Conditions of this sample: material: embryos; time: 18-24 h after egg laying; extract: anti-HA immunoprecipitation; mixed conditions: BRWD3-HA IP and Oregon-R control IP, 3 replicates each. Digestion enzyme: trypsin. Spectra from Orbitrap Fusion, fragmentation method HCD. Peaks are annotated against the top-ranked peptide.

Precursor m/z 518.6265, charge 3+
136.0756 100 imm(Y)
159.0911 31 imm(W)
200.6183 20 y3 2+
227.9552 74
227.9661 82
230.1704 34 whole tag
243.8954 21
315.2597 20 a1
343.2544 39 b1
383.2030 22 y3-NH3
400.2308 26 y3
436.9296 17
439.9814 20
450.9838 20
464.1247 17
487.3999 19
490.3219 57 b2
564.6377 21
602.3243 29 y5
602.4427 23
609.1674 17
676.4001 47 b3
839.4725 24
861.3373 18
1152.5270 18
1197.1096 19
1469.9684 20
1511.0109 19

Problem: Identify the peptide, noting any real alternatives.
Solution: (tmt)-LFWYLTTPQR
Estimated confidence: firm